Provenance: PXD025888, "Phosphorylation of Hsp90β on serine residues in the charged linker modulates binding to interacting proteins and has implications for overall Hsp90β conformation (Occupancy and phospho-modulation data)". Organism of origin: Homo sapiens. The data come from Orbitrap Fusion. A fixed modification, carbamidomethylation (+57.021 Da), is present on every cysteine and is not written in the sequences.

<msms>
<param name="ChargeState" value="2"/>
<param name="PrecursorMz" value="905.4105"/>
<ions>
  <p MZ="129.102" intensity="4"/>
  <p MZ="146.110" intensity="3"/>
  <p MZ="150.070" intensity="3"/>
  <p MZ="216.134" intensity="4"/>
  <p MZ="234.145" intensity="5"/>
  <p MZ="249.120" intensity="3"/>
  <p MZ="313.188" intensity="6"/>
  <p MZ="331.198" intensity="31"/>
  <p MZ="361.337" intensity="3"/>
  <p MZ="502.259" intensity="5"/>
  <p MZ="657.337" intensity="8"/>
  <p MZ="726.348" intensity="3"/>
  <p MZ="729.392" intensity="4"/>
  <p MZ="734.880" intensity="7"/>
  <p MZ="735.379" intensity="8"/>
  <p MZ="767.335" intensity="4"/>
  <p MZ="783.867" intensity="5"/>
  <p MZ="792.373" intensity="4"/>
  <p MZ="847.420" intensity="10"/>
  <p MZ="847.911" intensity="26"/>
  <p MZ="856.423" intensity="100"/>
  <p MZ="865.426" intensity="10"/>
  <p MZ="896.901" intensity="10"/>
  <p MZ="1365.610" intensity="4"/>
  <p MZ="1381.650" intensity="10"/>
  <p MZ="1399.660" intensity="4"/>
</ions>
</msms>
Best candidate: NEERKS(ph)QENLGNPSK
Posterior probability: 99%
PTMs: phosphorylation on S6; Elemental formula: C69H117N24O31P; Precursor mass error: +0.6 ppm; Matched intensity: 76%; Bond coverage: 7 of 14; Protein match: Protein FAM234A (FAM234A, Q9H0X4); Location: 16-30; Organism: Homo sapiens; Neutral mass: 1808.806 Da; Order not shown by the fragments: N1-E2, E3-K5, S6-E8, N9-L10, S14-K15
Identified fragments:
129.102	y(1)-18
216.134	y(2)-18
234.145	y(2)
313.188	y(3)-18
331.198	y(3)
502.259	y(5)
657.337	b(5)
726.348	b(6)-98
729.392	y(7)
734.880	y(13)-98^2
735.379	y(13)-98^2 13C
783.867	y(13)^2
856.423	precursor-98^2
896.901	precursor-17^2
1365.610	b(11)
1381.650	b(12)-98